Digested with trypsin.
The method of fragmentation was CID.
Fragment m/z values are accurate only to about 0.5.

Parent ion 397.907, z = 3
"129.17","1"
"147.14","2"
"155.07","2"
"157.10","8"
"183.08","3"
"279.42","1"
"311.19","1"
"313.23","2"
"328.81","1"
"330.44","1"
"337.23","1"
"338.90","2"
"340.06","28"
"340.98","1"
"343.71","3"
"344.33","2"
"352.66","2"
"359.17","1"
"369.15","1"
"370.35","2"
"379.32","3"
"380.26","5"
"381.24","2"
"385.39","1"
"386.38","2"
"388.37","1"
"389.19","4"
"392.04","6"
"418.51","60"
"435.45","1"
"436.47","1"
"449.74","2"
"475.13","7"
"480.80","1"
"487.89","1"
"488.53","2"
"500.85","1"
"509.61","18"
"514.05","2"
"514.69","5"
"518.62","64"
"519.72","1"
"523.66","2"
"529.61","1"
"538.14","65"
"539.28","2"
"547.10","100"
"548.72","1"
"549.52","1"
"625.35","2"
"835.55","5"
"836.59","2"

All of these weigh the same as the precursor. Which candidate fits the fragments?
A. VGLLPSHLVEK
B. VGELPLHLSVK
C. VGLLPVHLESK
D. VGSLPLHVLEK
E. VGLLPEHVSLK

D, that is, VGSLPLHVLEK. Matched b and y fragment ions: 10 for A, 5 for B, 7 for C, 13 for D and 6 for E.

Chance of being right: 0.99
Annotation:
b(2)+	157.10
y(5)++	313.23
y(9)-H2O+++	340.06
b(7)-H2O++	343.71
y(3)+	389.19
p-H2O+++	392.04
y(7)++	418.51
y(9)-H2O++ or y(9)-NH3++	509.61
y(9)++	518.62
y(10)++	547.10
y(5)+	625.35
y(7)+	835.55
y(7)+ isotope	836.59